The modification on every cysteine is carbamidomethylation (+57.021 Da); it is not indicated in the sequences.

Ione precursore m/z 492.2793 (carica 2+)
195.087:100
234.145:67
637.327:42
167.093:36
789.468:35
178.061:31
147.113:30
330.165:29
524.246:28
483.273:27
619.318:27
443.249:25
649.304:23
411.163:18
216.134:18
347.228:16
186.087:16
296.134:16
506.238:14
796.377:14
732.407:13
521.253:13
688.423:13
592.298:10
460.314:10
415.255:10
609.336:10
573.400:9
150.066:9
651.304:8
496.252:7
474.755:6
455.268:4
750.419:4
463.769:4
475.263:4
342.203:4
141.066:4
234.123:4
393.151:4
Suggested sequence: GHTDLLISK (secure, 99%)
Monoisotopic mass: 982.5447 Da
Precursor error: -0.7 ppm
Matched intensity: 80%
Protein: Dihydrolipoyl dehydrogenase (B9G79_14605, A0A1Z3NB53)
Precursor neutral mass: 982.544 Da
Order taken from the database: none
Marked peaks: 147.11 y1, 167.09 a2, 195.09 b2, 216.13 y2-H2O, 234.15 y2, 296.13 b3, 330.17 int TDL, 342.20 int DLL, 347.23 y3, 393.15 b4-H2O, 411.16 b4, 443.25 int TDLL, 460.31 y4, 463.77 y8++, 483.27 precursor-H2O++, 496.25 a5, 506.24 b5-H2O, 524.25 b5, 573.40 y5, 609.34 a6, 619.32 b6-H2O, 637.33 b6, 688.42 y6, 732.41 b7-H2O, 750.42 b7, 789.47 y7

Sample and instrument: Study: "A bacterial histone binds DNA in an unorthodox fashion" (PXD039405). Recorded for this sample: organism: Bdellovibrio bacteriovorus; material: cells; extract: whole cell extract; method: Q Exactive, HCD, 120 min gradient. Proteolysis: trypsin. These are HCD spectra.